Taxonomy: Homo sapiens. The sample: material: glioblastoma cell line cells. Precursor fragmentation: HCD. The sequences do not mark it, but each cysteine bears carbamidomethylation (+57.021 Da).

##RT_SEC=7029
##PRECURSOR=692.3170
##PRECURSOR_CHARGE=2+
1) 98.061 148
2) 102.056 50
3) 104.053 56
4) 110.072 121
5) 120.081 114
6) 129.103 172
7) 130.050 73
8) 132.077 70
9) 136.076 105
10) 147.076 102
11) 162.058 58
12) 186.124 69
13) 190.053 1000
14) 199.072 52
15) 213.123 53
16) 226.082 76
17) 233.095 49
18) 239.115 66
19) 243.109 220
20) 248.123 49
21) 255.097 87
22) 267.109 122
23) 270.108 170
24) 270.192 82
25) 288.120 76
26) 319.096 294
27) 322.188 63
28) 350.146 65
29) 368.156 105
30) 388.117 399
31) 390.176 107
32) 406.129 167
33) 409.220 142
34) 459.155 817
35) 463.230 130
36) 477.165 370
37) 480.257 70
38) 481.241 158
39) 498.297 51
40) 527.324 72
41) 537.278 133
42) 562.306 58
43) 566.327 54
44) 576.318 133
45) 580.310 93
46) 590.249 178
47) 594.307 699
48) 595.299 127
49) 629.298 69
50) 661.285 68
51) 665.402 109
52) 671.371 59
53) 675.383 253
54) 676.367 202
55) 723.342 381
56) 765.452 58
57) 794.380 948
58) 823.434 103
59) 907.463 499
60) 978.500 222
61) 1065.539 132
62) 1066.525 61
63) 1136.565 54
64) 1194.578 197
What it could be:
1) [+42.0106]-M[+15.9949]ESAIAEGGASRF (very strong)
Mods: acetylation on the N-terminus and oxidation on M1 | Monoisotopic mass: 1382.6136 Da | Precursor mass error: +4.2 ppm | Matched intensity: 63% | Protein: Eukaryotic translation initiation factor 4 gamma 2 (EIF4G2, P78344) | Organism: Homo sapiens | Precursor neutral mass: 1382.619 Da | Residues the ladder does not order: E7-G8, R12-F13
Matched peaks: y2 = 322.188, y3 = 409.220, y4 = 480.257, y5 = 537.278, y7 = 723.342, y8 = 794.380, y9 = 907.463, y10 = 978.500, y11 = 1065.539, y12 = 1194.578, b1 = 190.053, b2 = 319.096, b3 = 406.129, b4 = 477.165, b5 = 590.249, b6 = 661.285, y4-NH3 = 463.230, y10-NH3++ = 481.241, b2-CH4SO = 255.097, b3-H2O = 388.117, b4-H2O = 459.155, a1 = 162.058, internal-ESA-H2O = 270.108, internal-ESA = 288.120, immonium E = 102.056, immonium M = 104.053, immonium F = 120.081